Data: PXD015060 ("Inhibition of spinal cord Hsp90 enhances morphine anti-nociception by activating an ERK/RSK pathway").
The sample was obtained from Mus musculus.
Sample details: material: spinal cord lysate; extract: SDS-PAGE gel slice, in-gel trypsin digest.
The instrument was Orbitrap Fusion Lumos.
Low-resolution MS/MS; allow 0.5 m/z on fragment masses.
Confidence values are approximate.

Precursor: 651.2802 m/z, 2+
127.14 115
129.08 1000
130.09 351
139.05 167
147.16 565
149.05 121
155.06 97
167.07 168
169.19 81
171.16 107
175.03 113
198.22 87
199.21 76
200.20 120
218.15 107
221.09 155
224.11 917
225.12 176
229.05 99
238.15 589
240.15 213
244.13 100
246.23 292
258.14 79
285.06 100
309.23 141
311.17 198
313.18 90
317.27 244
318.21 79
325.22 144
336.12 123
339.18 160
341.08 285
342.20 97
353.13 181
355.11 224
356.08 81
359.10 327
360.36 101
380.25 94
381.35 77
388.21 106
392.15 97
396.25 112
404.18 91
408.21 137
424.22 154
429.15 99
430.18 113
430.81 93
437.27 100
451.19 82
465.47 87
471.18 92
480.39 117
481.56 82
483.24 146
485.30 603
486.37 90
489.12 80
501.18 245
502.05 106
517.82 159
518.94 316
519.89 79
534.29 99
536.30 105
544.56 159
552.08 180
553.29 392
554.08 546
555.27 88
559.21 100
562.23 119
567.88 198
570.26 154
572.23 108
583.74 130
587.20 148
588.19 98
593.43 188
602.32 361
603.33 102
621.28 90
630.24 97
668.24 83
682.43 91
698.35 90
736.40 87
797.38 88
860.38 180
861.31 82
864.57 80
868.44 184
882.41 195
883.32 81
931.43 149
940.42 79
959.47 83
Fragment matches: 147.16 -> y(1) +K | 246.23 -> y(2) +V | 317.27 -> y(3) +A | 388.21 -> y(4) +A | 485.30 -> y(5) +P | 451.19 -> b(4) | 129.08 -> y(1)-H2O | 682.43 -> y(7)-H3PO4 | 518.94 -> y(11)-H3PO4++ | 167.07 -> b(2)-H3PO4 | 224.11 -> b(3)-H3PO4 | 353.13 -> b(4)-H3PO4 | 424.22 -> b(5)-H3PO4 | 602.32 -> prec-H3PO4++ | 486.37 -> y(5) iso1
Call: S[Phospho]PGEAKS[Phospho]PAAVK
Assignment confidence: near certain
Modified residues: phosphorylation on S1 and phosphorylation on S7 | Mass error: -0.5 ppm | Explained intensity: 30% | Bonds covered: 6 of 11 | From protein: Neurofilament heavy polypeptide (Nefh, P19246) | Protein positions: 715-726 | Observed mass: 1300.546 Da | Residues whose order the peaks leave open: S1-E4, A5-S7